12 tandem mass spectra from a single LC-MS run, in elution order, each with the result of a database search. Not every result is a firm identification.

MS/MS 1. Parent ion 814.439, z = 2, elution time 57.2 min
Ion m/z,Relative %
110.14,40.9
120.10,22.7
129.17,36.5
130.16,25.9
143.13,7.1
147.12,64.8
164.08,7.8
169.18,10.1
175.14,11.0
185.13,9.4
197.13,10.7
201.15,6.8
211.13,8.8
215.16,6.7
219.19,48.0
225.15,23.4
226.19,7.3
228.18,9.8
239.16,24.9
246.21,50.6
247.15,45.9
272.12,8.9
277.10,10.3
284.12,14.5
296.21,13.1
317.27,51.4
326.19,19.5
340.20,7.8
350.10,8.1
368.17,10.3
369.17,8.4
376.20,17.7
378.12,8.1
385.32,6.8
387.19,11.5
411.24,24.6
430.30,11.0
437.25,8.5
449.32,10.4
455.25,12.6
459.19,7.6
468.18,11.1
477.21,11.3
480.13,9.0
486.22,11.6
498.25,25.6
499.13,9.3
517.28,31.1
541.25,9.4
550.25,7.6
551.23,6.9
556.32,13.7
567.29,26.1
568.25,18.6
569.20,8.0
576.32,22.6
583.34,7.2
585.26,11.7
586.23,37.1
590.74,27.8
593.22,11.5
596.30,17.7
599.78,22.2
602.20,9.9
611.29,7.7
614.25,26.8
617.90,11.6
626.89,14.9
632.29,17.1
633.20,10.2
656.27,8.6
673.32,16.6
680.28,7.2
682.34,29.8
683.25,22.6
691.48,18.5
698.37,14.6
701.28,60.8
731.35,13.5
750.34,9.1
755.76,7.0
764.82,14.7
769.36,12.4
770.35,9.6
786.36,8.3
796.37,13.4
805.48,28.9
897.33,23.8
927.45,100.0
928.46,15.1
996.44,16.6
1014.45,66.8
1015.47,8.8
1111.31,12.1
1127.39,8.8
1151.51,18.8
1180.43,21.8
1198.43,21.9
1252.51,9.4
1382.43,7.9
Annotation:
y1 147.12
y2 246.21
y3 317.27
y4 430.30
y5 517.28
y6 632.29
y7 731.35
y9 927.45
y10 1014.45
y11 1151.51
y11(2+) 576.32
y12 1252.51
y12(2+) 626.89
y13(2+) 691.48
y14(2+) 764.82
b3 376.20
b4 477.21
b5 614.25
b6 701.28
b8 897.33
b9 996.44
b10 1111.31
b11 1198.43
b13 1382.43
y1-H2O 129.17
y2-H2O 228.18
y14-H2O(2+) 755.76
b4-H2O 459.19
b5-H2O 596.30
b11-H2O 1180.43
a2 219.19
a5 586.23
a6 673.32
a4 or b8(2+) 449.32
precursor-H2O(2+) 805.48
imm(H) 110.14
imm(F) 120.10
y9 isotope 928.46
y10 isotope 1015.47
Peptide call: VFQ(deam)THSPVVDSIAVK
Est. probability: 99%
Other possibilities: none in contention
Residues whose order the peaks leave open: P7-V8

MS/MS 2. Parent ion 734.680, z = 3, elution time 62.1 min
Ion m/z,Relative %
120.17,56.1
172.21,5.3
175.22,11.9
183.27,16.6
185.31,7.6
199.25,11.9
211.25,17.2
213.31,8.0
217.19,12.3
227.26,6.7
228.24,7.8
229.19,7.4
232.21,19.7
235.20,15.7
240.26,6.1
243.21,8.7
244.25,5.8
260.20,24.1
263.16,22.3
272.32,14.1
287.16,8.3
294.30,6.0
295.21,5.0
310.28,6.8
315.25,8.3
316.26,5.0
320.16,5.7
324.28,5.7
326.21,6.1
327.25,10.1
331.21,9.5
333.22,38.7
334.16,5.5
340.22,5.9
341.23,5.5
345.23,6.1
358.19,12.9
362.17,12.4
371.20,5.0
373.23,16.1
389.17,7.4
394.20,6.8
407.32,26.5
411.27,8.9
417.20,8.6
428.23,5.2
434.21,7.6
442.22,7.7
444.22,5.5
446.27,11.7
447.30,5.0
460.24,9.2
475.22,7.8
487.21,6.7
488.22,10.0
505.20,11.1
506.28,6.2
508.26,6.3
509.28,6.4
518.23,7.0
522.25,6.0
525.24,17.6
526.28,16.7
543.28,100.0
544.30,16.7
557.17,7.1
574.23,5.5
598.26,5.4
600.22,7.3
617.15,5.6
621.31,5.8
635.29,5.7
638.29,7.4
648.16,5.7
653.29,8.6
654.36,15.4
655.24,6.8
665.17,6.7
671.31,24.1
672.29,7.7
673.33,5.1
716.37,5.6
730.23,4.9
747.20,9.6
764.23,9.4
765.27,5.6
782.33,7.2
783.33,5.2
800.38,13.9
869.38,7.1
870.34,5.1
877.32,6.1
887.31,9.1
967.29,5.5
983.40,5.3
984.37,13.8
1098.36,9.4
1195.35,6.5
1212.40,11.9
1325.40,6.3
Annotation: none
Peptide call: none found

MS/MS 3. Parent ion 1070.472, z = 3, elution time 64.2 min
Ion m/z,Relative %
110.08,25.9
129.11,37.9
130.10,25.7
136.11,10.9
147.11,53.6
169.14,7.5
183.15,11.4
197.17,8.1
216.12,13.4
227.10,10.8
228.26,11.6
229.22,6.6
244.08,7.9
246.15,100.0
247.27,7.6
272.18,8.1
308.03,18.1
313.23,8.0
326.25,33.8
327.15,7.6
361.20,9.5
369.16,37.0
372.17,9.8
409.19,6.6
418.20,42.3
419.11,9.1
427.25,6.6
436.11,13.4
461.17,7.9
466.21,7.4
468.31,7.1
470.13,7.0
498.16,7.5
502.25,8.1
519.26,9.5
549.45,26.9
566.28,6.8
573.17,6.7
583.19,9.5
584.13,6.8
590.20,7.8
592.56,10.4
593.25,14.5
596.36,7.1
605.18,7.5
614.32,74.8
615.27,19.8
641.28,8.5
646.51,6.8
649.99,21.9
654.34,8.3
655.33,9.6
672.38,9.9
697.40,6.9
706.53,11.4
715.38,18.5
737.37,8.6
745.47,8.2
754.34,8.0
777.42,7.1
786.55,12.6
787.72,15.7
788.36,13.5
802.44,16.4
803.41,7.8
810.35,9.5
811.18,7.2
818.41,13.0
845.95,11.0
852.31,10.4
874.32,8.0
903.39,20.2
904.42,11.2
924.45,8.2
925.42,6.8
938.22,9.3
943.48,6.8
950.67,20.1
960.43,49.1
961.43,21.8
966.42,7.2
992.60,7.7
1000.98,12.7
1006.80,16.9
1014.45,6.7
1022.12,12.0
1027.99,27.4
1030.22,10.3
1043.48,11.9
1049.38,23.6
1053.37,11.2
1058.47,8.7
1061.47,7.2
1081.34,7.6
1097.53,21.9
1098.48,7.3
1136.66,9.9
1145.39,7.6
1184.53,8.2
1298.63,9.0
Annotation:
y1 147.11
y2 246.15
y3 361.20
y4 418.20
y6 614.32
y7 715.38
y8 802.44
y9 903.39
y10 960.43
y11 1097.53
y11(2+) 549.45
y12 1184.53
y13 1298.63
y13(2+) 649.99
y14(2+) 706.53
y15(2+) 787.72
y19(2+) 1000.98
y20(2+) 1058.47
y22(2+) 1136.66
b4 583.19
b7 938.22
b8(2+) 498.16
b10(2+) 605.18
b14(2+) 818.41
y1-H2O 129.11
y6-H2O 596.36
y10-NH3 943.48
y18(2+) or b26(3+) 950.67
imm(H) 110.08
imm(Y) 136.11
y4 isotope 419.11
y6 isotope 615.27
y8 isotope 803.41
y9 isotope 904.42
y10 isotope 961.43
y11 isotope 1098.48
Peptide call: C(cam)M(diox)QMAM(ox)HGVDTPIDYLNSHGTSTPVGDVK
Est. probability: 45%
Other possibilities: C(cam)MQM(diox)AM(ox)HGVDTPIDYLNSHGTSTPVGDVK (confidence 45%)

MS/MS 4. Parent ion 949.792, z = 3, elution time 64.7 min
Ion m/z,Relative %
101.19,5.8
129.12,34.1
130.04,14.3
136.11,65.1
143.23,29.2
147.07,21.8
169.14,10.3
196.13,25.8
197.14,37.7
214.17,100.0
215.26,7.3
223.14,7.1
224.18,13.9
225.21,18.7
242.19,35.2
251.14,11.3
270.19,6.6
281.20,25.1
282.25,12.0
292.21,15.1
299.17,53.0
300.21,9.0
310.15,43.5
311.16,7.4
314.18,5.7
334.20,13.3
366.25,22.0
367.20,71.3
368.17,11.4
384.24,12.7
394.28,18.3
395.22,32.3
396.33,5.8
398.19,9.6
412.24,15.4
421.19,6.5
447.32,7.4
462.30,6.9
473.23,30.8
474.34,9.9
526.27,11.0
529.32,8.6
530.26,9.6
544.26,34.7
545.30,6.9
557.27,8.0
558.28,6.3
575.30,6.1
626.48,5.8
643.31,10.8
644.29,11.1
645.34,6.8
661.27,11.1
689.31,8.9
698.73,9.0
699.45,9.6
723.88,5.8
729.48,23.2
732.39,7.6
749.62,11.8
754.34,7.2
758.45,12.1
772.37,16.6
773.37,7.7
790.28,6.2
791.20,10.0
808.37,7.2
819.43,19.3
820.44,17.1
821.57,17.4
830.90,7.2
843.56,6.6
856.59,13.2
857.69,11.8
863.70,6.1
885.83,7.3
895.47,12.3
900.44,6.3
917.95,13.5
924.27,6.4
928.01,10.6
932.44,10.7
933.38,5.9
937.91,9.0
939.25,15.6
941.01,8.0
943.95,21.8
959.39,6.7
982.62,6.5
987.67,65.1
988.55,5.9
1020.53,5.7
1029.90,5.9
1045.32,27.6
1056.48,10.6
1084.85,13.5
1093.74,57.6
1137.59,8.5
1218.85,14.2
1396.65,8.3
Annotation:
y1 147.07
y2 310.15
y3 473.23
y4 544.26
y5 643.31
y7 900.44
y8 1056.48
y11 1396.65
y12(2+) 749.62
y13(2+) 830.90
y16(2+) 987.67
y17(2+) 1045.32
y18(2+) 1093.74
y18(3+) 729.48
y19(3+) 758.45
y20(2+) 1218.85
b2 242.19
b3 299.17
b4 412.24
b5 575.30
y1-H2O 129.12
y4-H2O 526.27
y6-NH3 754.34
b2-H2O 224.18
b2-NH3 225.21
b3-H2O 281.20
b4-H2O 394.28
b4-NH3 395.22
b5-H2O 557.27
b6-H2O 644.29
a1 101.19
a2 214.17
a4 384.24
precursor-H2O(3+) 943.95
imm(Y) 136.11
b4-NH3 isotope 396.33
y3 isotope 474.34
y4 isotope 545.30
Peptide call: QIGIYSPN(deam)GQQYTPQDREQVAYYK
Est. probability: 60%
Other possibilities: QIGIYSPNGQQ(deam)YTPQDREQVAYYK (confidence 30%); QIGIYSPNGQ(deam)QYTPQDREQVAYYK (confidence 5%)

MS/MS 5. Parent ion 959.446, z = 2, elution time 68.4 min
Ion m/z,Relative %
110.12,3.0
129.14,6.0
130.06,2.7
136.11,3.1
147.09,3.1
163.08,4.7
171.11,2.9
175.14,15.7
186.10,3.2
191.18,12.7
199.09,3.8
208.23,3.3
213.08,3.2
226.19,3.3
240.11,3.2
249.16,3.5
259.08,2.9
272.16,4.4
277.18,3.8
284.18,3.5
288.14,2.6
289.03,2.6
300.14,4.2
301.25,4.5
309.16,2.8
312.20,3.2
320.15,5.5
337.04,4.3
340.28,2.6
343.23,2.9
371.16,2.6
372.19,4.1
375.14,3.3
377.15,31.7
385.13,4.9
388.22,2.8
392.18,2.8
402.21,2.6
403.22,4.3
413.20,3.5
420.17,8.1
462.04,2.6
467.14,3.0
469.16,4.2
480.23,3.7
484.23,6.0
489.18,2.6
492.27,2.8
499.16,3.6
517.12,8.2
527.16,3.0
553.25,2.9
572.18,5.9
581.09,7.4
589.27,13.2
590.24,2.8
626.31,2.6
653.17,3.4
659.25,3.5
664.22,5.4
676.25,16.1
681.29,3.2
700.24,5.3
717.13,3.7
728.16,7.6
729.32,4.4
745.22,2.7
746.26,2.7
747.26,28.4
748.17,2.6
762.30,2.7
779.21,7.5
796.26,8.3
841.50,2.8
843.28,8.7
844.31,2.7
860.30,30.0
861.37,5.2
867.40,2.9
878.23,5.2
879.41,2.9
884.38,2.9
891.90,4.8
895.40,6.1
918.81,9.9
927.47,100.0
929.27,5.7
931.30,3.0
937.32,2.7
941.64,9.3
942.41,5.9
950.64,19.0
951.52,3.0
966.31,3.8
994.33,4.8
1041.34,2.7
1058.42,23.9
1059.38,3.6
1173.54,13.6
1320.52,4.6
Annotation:
y1 175.14
y3 377.15
y4 492.27
y5 589.27
y6 676.25
y7 747.26
y11 1173.54
b2 186.10
b3 337.04
b4 484.23
b6 745.22
b9 1058.42
y2-H2O 288.14
y5-NH3 572.18
y6-NH3 659.25
b3-NH3 320.15
b4-NH3 467.14
b5-NH3 581.09
b6-NH3 728.16
b7-NH3 843.28
b9-NH3 1041.34
a3 309.16
b7 or y8 860.30
precursor-H2O(2+) 950.64
y5 isotope 590.24
y7 isotope 748.17
b7-NH3 isotope 844.31
b9 isotope 1059.38
Peptide call: KGEM(ox)NFDVVIASPDAMR with a sodium ion in place of a proton (+21.982 Da); the site is not settled
Est. probability: 90%
Other possibilities: none in contention

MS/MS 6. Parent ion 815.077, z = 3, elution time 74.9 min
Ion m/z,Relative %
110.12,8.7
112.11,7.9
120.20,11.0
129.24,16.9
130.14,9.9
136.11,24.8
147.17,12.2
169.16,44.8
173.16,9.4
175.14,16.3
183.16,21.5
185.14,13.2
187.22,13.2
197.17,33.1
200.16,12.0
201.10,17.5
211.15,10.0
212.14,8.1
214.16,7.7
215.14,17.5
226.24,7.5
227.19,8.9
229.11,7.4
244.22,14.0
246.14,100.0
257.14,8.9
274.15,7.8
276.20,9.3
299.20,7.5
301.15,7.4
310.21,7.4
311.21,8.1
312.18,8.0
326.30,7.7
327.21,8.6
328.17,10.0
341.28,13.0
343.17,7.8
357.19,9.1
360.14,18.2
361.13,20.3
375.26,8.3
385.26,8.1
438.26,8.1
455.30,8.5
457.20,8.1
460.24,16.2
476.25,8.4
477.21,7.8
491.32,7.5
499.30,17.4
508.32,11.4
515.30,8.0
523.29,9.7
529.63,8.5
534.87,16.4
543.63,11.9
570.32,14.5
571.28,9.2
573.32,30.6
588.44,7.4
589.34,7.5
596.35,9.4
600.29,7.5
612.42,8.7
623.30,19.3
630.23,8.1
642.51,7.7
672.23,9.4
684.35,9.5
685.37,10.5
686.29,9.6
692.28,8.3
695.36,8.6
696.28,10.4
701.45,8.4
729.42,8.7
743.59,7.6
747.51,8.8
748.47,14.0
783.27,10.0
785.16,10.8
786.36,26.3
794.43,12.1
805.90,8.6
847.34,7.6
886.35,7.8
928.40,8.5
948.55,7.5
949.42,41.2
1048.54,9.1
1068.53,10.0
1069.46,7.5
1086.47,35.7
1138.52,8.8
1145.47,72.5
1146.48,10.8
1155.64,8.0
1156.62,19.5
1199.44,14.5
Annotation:
y1 175.14
y2 246.14
y3 361.13
y4 460.24
y5 623.30
y6 786.36
y7 949.42
y8 1048.54
y9 1145.47
y9(2+) 573.32
b2 201.10
b4 457.20
b5 570.32
b6 685.37
b8 928.40
b9(2+) 508.32
b10 1086.47
b11(2+) 600.29
b10-H2O(2+) 534.87
a2 173.16
a3 301.15
imm(Y) 136.11
y9 isotope 1146.48
Peptide call: AEQQLDKDSAIVPVYYYVN(deam)AR
Est. probability: 98%
Other possibilities: none in contention
Residues whose order the peaks leave open: A1-E2, K7-D8

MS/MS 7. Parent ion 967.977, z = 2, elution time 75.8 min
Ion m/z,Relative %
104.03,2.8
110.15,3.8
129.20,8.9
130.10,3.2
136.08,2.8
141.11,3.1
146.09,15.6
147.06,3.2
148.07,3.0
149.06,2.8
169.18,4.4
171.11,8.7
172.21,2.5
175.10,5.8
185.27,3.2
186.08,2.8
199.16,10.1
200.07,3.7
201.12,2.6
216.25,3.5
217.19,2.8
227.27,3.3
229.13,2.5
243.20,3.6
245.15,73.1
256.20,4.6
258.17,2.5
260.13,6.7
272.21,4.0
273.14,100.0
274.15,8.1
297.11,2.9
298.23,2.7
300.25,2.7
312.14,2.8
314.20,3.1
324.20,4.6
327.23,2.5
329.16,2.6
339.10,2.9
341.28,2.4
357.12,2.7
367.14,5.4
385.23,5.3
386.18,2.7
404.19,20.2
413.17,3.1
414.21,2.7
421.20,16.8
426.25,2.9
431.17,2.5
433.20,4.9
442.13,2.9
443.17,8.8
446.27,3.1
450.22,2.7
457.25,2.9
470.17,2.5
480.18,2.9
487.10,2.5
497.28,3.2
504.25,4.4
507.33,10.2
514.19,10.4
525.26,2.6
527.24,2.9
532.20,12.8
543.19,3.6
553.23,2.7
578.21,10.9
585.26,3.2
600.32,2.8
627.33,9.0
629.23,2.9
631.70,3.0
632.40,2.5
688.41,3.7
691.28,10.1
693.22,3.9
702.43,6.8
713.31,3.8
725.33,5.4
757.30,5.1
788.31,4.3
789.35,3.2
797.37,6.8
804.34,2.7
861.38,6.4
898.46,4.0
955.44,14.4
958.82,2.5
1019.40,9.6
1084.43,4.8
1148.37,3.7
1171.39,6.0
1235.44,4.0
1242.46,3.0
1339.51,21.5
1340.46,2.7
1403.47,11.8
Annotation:
y1 175.10
y4 450.22
y5 507.33
y6 578.21
y7 691.28
y8 804.34
y9 861.38
y9(2+) 431.17
y11 1019.40
y15 1403.47
b2 273.14
b3 404.19
b4 532.20
b5 629.23
y4-NH3 433.20
b4-H2O 514.19
b9-H2O 955.44
b13-H2O 1339.51
a2 245.15
a4 504.25
imm(M) 104.03
b13-H2O isotope 1340.46
Peptide call: (+26)-VFMQPASEGTGIIAGGAM(ox)R
Est. probability: 85%
Other possibilities: none in contention
Residues whose order the peaks leave open: V1-F2, A6-E8, G9-T10, G16-M18

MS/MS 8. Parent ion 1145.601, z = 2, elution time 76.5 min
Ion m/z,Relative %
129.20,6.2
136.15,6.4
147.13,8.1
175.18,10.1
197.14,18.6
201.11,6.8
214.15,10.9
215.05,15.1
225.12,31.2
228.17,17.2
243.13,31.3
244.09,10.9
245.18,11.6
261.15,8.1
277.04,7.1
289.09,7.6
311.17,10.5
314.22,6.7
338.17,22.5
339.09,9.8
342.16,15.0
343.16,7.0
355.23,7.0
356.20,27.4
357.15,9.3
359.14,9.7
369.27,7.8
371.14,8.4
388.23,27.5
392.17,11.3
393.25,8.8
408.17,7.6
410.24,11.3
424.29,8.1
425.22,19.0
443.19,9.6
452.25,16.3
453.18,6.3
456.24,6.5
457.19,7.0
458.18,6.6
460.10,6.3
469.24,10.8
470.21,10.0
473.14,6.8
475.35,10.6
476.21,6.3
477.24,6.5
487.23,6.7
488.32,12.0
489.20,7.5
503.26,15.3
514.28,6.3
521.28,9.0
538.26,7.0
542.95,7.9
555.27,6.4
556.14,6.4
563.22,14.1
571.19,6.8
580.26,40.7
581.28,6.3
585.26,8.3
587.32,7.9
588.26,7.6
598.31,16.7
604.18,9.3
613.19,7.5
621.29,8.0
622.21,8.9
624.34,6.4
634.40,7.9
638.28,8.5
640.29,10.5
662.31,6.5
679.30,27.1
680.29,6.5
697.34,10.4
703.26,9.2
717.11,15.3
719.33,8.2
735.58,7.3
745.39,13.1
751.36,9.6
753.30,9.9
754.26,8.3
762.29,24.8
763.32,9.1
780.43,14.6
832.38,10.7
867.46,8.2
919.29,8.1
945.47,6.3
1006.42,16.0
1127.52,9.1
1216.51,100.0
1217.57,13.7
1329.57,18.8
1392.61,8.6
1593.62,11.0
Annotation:
y1 175.18
y2 289.09
y3 388.23
y4 503.26
y5 604.18
y6 703.26
y7 832.38
y8 919.29
y9 1006.42
y11 1216.51
y12 1329.57
b2 243.13
b3 356.20
b4 470.21
b5 598.31
b6 697.34
y5-NH3 587.32
b2-H2O 225.12
b3-H2O 338.17
b4-H2O 452.25
b5-H2O 580.26
b6-H2O 679.30
b7-H2O 780.43
a2 215.05
imm(Y) 136.15
b3 isotope 357.15
y11 isotope 1217.57
Peptide call: (ac)-TVINQVTYLPISSEVTDVNR
Est. probability: 75%
Other possibilities: none in contention

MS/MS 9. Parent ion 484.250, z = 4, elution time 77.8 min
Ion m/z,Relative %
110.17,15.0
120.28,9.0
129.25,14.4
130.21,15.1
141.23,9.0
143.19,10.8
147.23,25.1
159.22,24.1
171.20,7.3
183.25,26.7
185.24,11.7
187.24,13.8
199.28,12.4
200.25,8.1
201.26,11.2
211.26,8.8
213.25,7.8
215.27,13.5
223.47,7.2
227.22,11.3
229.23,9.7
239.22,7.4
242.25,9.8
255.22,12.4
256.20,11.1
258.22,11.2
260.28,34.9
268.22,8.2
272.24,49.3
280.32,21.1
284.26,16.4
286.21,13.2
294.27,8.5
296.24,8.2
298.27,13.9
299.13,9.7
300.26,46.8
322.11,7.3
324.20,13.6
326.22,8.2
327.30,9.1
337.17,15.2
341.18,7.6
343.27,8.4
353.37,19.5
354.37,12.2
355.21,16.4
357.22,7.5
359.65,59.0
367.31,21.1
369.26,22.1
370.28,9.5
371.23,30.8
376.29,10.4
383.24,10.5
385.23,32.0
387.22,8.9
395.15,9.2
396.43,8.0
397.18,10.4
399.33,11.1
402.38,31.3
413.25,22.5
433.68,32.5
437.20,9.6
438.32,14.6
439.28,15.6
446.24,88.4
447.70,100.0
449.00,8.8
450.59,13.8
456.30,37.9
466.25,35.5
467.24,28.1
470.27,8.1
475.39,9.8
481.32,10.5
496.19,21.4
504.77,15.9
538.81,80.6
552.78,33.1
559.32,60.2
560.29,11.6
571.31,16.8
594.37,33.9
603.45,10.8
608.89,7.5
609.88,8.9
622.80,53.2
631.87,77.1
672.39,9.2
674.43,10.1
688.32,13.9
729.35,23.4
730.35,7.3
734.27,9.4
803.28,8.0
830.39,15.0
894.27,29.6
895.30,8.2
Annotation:
y1 147.23
y2 260.28
y3 446.24
y3(2+) 223.47
y4 559.32
y5 672.39
y6 729.35
y7 830.39
b3 324.20
b4 437.20
b6 734.27
b7 894.27
b7(2+) 447.70
b8(2+) 496.19
b9(2+) 552.78
b10(2+) 603.45
b11(2+) 631.87
b12(2+) 688.32
b10-H2O(2+) 594.37
imm(H) 110.17
y4 isotope 560.29
y6 isotope 730.35
b7 isotope 895.30
Peptide call: N(deam)AHIC(cam)HC(cam)PITGLIWIK
Est. probability: 98%
Other possibilities: none in contention
Taxon: Salmonella phage | Residues whose order the peaks leave open: N1-H3, C5-H6

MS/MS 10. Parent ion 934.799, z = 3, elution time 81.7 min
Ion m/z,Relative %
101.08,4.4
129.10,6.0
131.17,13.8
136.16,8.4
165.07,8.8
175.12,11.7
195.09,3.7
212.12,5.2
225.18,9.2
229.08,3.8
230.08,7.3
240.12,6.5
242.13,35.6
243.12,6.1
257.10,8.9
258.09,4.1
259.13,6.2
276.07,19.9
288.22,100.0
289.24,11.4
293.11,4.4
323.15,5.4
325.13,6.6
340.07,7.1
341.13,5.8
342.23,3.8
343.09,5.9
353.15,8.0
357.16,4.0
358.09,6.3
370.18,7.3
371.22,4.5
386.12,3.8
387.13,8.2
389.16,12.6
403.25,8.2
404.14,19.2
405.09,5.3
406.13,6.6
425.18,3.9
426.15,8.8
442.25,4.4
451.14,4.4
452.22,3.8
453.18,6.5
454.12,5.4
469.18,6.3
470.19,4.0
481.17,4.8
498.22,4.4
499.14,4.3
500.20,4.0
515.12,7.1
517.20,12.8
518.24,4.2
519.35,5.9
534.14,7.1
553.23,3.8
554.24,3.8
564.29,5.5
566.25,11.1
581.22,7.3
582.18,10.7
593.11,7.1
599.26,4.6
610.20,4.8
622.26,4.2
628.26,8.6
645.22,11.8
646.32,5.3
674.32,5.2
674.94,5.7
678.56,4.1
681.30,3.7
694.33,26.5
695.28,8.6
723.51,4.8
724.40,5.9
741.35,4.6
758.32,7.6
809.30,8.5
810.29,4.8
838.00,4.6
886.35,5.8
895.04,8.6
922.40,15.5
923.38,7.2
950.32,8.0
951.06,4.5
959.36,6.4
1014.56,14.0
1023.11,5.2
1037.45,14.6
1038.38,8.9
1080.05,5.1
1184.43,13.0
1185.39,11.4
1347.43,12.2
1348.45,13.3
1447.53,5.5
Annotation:
y1 175.12
y2 288.22
y3 403.25
y4 566.25
y5 694.33
y6 809.30
y7 922.40
y8 1037.45
y9 1184.43
y10(2+) 674.32
y13(2+) 838.00
y14(2+) 895.04
y16(2+) 1023.11
b2 242.13
b3 389.16
b4 517.20
b5 645.22
b6 758.32
b8 1014.56
y3-NH3 386.12
b2-NH3 225.18
b5-NH3 628.26
b6-NH3 741.35
imm(Y) 136.16
b4 isotope 518.24
b5 isotope 646.32
y5 isotope 695.28
y6 isotope 810.29
y7 isotope 923.38
y8 isotope 1038.38
y9 isotope 1185.39
Peptide call: LQM(ox)QQLQQNN(deam)IVYFDLDKYDIR
Est. probability: 70%
Other possibilities: LQM(ox)QQLQQN(deam)NIVYFDLDKYDIR (confidence 10%)

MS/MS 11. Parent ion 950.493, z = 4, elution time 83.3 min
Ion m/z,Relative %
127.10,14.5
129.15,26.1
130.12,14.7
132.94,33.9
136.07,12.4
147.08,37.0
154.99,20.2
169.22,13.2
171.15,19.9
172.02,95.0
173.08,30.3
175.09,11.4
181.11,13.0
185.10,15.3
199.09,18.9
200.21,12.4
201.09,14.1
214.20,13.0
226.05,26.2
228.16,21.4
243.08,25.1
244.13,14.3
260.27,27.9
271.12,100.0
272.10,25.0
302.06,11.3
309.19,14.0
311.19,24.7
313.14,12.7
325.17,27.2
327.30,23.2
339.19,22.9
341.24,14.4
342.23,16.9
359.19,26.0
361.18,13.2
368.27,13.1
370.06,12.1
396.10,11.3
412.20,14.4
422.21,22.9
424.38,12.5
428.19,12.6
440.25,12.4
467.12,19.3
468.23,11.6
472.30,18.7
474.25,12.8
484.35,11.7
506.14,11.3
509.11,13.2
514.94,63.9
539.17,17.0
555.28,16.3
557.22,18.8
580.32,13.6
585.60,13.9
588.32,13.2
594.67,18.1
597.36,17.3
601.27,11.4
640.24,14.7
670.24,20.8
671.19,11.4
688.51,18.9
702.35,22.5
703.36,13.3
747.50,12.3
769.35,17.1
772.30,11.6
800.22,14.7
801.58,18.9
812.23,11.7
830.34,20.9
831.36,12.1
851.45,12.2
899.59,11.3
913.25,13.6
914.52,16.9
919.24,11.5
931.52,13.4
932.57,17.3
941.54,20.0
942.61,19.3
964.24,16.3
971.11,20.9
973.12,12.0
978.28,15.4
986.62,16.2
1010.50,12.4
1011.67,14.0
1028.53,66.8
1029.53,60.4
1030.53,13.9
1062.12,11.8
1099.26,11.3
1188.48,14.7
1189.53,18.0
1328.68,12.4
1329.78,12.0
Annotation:
y1 147.08
y2 260.27
y3 359.19
y4 472.30
y5 601.27
y6 702.35
y8 931.52
y9 1028.53
y9(2+) 514.94
y10 1188.48
y18(2+) 971.11
y21(2+) 1189.53
b2 172.02
b3 271.12
b4 370.06
b6 597.36
b18(2+) 986.62
b21(2+) 1099.26
y3-H2O 341.24
y9-H2O 1010.50
b2-NH3 154.99
b5-NH3 467.12
a3 or y2-NH3 243.08
y7 or y15(2+) 830.34
y17(2+) or y8-NH3 914.52
y6 isotope 703.36
Peptide call: GNVVNLSLGFSHPVDH(cam)QLPAGITAEC(cam)PTQTEIVLK
Est. probability: 45%
Other possibilities: GNVVNLSLGFSH(cam)PVDHQLPAGITAEC(cam)PTQTEIVLK (confidence 20%)

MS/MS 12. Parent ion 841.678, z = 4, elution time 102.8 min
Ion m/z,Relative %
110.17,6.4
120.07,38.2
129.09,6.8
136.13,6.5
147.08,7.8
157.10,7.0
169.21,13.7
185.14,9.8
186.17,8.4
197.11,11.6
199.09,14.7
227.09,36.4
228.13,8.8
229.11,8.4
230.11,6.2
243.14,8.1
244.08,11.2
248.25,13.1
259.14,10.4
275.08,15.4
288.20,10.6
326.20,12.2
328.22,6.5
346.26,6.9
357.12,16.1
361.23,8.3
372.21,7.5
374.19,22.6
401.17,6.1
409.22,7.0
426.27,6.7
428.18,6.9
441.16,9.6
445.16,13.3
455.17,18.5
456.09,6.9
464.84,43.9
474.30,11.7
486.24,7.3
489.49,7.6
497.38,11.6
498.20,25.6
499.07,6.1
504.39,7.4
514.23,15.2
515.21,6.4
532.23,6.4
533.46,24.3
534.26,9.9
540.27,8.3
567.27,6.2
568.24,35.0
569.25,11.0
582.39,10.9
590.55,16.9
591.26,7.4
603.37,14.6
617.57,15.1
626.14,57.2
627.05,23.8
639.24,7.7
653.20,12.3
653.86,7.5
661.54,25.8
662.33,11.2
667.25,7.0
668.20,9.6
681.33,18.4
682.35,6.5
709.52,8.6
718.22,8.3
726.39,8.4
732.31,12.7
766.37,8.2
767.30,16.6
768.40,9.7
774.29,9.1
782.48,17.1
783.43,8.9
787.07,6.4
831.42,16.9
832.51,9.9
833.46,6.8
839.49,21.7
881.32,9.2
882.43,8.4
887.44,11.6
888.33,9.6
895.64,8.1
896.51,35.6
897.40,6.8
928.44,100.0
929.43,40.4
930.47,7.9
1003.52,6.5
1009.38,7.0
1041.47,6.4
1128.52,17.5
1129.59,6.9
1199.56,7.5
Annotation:
y1 147.08
y2 248.25
y3 361.23
y4 474.30
y5 603.37
y6 732.31
y7 831.42
y8 928.44
y8(2+) 464.84
y9 1041.47
y10 1128.52
y11 1199.56
y14(2+) 787.07
b2 275.08
b5 667.25
b6 766.37
b7 881.32
b7(2+) 441.16
b8(2+) 498.20
b11(2+) 626.14
b13(2+) 718.22
b16(2+) 896.51
b18(2+) 1009.38
b4-H2O 486.24
b16-H2O(2+) 887.44
a5 639.24
imm(F) 120.07
imm(Y) 136.13
y7 isotope 832.51
y8 isotope 929.43
y10 isotope 1129.59
Peptide call: HHQTYVN(deam)NANAALENLPEFASLPVEELITK
Est. probability: 65%
Other possibilities: HHQ(deam)TYVNNANAALENLPEFASLPVEELITK (confidence 15%); HHQTYVNN(deam)ANAALENLPEFASLPVEELITK (confidence 10%)

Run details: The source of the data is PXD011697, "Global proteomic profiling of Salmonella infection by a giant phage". Source organism: Salmonella phage SPN3US. Experimental condition: material: cells; medium: M9CA medium with glucose. Proteolytic enzyme: trypsin. Instrument of acquisition: Orbitrap Fusion Lumos. MS2 resolution: low (0.5 m/z tolerance).